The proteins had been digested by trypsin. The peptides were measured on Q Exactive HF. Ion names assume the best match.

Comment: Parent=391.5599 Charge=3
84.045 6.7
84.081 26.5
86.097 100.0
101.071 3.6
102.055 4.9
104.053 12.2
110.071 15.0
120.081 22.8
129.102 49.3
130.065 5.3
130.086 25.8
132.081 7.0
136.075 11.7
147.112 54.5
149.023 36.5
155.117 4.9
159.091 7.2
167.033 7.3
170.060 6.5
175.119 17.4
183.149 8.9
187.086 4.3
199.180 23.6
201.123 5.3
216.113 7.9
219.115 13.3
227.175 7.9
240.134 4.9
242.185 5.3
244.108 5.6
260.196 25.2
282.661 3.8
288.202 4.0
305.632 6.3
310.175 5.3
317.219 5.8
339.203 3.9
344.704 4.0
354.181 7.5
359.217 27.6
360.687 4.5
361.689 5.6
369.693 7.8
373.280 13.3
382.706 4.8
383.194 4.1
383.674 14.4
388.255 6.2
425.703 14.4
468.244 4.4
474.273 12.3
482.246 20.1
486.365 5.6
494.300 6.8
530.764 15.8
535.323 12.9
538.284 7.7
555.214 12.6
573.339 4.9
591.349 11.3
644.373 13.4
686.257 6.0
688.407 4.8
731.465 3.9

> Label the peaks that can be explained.
- y1 +K, 147.112
- y2 +L, 260.196
- y4 +SF, 494.300
- y5 +P, 591.349
- y6 +P, 688.407
- y6^2+, 344.704
- y1-H2O, 129.102
- y1-NH3, 130.086
- y2-H2O, 242.185
- y5-H2O, 573.339
- b2-NH3, 240.134
- b2-H2O^2+, 120.081
- b3-NH3, 339.203
- b4-NH3, 468.244
- b5-H2O^2+, 282.661
- a1, 101.071
- immonium E-H2O, 84.045
- immonium K-NH3, 84.081
- immonium L/I, 86.097
- immonium E, 102.055

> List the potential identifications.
{"QKVEPPSFLK": "99%"}